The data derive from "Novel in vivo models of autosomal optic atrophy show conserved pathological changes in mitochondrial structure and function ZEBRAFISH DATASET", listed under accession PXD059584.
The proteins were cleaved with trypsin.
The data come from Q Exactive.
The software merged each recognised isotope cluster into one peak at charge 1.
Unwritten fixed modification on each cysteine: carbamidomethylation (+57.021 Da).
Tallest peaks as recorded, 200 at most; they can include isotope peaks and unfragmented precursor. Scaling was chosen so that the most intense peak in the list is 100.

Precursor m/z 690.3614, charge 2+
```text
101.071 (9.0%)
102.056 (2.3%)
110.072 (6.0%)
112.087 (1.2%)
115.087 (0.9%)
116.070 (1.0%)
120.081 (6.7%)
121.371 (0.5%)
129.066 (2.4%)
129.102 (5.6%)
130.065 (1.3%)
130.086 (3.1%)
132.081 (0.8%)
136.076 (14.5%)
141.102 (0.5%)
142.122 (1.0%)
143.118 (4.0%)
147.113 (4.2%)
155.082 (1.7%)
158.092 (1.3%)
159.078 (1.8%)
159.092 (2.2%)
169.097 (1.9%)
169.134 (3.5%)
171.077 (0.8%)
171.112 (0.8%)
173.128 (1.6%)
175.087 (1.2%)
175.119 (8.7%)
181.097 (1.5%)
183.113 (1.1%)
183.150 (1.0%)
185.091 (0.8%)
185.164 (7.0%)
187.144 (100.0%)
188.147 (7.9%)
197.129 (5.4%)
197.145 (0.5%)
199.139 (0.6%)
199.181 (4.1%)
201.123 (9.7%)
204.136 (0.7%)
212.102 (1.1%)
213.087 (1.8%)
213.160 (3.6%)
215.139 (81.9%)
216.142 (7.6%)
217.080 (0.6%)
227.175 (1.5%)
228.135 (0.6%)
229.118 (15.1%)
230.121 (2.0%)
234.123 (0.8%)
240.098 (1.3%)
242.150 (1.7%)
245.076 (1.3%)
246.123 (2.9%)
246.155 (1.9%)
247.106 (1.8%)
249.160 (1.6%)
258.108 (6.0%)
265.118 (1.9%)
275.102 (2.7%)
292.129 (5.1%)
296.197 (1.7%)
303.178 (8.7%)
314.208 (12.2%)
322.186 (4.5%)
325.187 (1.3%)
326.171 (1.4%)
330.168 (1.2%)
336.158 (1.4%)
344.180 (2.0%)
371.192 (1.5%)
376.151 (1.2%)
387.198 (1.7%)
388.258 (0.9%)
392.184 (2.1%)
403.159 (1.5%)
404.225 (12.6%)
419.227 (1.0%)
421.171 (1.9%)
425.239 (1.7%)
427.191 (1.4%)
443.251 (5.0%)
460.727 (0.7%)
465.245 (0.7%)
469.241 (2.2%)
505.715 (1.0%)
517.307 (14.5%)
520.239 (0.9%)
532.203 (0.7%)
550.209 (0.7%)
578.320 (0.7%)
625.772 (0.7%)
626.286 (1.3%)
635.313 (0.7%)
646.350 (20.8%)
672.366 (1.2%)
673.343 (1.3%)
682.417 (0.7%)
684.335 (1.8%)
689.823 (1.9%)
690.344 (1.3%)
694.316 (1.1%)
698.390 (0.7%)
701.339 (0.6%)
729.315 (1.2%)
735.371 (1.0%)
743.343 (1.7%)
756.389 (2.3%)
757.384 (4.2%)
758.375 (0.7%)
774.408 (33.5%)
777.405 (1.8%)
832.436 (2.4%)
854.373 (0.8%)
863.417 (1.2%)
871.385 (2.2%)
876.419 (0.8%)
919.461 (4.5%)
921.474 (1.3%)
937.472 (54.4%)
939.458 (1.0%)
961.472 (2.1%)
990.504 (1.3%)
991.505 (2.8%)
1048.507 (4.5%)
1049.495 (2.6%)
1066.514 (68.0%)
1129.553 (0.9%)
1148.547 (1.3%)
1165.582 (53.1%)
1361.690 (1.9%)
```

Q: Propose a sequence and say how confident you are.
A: TLVEYQELTGAR (99%)

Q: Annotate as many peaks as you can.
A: 175.119 y1, 246.155 y2, 303.178 y3, 404.225 y4, 517.307 y5, 646.350 y6, 774.408 y7, 937.472 y8, 469.241 y8++, 1066.514 y9, 1165.582 y10, 215.139 b2, 314.208 b3, 443.251 b4, 863.417 b7, 158.092 y1-NH3, 387.198 y4-NH3, 757.384 y7-NH3, 919.461 y8-H2O, 460.727 y8-NH3++, 1048.507 y9-H2O, 1049.495 y9-NH3, 1148.547 y10-NH3, 197.129 b2-H2O, 296.197 b3-H2O, 425.239 b4-H2O, 187.144 a2, 129.066 int. GA, 159.078 int. TG, 185.164 int. LV-CO, 201.123 int. VE-CO, 213.160 int. LV, 229.118 int. VE, 240.098 int. QE-H2O, 258.108 int. QE, 292.129 int. YQ, 326.171 int. ELT-H2O, 344.180 int. ELT, 371.192 int. QEL, 392.184 int. VEY, 403.159 int. EYQ-H2O, 421.171 int. EYQ, 520.239 int. VEYQ, 101.071 imm. Q, 102.056 imm. E, 112.087 imm. R-NH3, 136.076 imm. Y, 188.147 a2 isotope, 216.142 b2 isotope, 230.121 int. VE isotope

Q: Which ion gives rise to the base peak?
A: m/z 187.144, ion a2, the first 2 residues (TL), charge 1+, minus CO.

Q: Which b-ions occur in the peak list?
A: b2, b3, b4 and b7.

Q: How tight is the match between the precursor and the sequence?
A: Calculated m/z: 690.3619; error: -0.7 ppm.